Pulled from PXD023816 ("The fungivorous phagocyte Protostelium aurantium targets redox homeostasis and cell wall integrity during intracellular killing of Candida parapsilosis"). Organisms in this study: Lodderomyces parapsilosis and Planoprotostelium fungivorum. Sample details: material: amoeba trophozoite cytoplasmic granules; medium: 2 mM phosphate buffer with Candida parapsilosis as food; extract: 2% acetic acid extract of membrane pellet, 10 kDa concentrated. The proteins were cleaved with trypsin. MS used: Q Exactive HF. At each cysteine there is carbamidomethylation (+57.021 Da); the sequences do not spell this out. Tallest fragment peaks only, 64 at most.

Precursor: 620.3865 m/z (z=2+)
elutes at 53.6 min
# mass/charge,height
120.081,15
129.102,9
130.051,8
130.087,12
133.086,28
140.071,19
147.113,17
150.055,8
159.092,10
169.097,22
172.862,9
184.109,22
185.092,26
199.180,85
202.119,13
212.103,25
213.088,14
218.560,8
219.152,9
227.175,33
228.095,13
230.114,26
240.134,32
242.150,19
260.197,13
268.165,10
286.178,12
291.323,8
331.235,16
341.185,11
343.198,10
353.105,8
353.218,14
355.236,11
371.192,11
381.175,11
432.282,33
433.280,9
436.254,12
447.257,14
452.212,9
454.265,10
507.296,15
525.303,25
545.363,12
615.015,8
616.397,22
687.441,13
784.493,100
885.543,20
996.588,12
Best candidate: LLQTPAALTALK
ID confidence: firm, 99%
Close rivals: none
Mods: none
Chemical formula: C57H102N14O16
Monoisotopic mass: 1238.7598 Da
Mass error: -1.1 ppm
Explained intensity: 70%
Backbone bonds with an ion: 10 of 11
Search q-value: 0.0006
Protein: Alpha-12C2-mannosidase (PROFUN_07708, A0A2P6MM77)
Precursor neutral mass: 1238.758 Da
Order taken from the database: none
Peaks accounted for: 129.102 y1-H2O, 130.087 y1-NH3, 147.113 y1, 169.097 int(PA), 199.180 a2, 202.119 int(QT-CO), 212.103 int(QT-H2O), 227.175 b2, 230.114 int(QT), 240.134 int(PAA), 242.150 int(LQ), 260.197 y2, 268.165 int(ALT-H2O), 286.178 int(ALT), 331.235 y3, 341.185 int(TPAA), 343.198 int(LQT), 353.218 int(PAAL), 355.236 b3, 432.282 y4, 454.265 int(PAALT), 507.296 y10++, 525.303 int(PAALTA), 545.363 y5, 616.397 y6, 687.441 y7, 784.493 y8, 885.543 y9, 996.588 y10-NH3